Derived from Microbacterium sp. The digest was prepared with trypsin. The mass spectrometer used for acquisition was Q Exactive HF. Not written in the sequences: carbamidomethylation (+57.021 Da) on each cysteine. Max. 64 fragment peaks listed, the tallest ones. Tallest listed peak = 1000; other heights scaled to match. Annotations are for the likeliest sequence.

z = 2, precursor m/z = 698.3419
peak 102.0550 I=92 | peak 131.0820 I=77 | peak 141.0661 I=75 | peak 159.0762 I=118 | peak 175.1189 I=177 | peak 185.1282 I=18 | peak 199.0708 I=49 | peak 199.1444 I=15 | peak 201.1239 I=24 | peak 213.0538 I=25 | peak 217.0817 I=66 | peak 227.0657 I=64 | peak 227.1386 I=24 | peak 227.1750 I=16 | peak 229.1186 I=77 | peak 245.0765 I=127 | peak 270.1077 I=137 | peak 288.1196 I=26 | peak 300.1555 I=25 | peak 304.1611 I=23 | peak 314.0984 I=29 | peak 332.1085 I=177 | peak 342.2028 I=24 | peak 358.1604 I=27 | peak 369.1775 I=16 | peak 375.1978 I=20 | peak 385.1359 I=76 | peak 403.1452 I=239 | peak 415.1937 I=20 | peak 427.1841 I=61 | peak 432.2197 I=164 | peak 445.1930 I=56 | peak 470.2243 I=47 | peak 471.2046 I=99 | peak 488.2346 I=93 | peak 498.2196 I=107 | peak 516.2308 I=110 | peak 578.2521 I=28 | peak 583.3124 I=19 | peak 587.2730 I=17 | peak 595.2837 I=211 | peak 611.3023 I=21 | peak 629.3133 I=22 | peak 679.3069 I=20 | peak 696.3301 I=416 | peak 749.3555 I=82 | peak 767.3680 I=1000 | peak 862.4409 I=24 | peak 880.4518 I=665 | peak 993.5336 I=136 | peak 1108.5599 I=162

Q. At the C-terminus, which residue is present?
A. That is arginine (R).

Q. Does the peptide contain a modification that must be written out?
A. No.

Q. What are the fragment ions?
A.
y7 767.3680
y8 880.4518
y6 696.3301
b4 403.1452
y5 595.2837
y1 175.1189
internal SED 332.1085
y4 432.2197
y10 1108.5599
b3-H2O 270.1077
y9 993.5336
internal ED 245.0765
b2 159.0762
b5 516.2308
b5-H2O 498.2196
a5 488.2346
imm(E) 102.0550
y7-H2O 749.3555
internal DL 229.1186
a2 131.0820
b4-H2O 385.1359
b2-H2O 141.0661
internal SE 217.0817
internal ED-H2O 227.0657
internal SEDL 445.1930
internal SE-H2O 199.0708
internal SED-H2O 314.0984
y5-NH3 578.2521
internal EDL 358.1604
b3 288.1196
internal DL-CO 201.1239
y8-H2O 862.4409
internal DLL 342.2028
y2 304.1611
b6 629.3133
b6-H2O 611.3023
y4-NH3 415.1937
y3 375.1978
y6-NH3 679.3069
internal LA 185.1282
internal LL 227.1750

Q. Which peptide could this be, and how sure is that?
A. ASEDLLATYGAER (0.99)

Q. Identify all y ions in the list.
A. y1, y2, y3, y4, y5, y6, y7, y8, y9 and y10.

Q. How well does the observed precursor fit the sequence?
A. The deviation from the calculated m/z of 698.3412 is +1.1 ppm.

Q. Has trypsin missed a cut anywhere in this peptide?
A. Zero.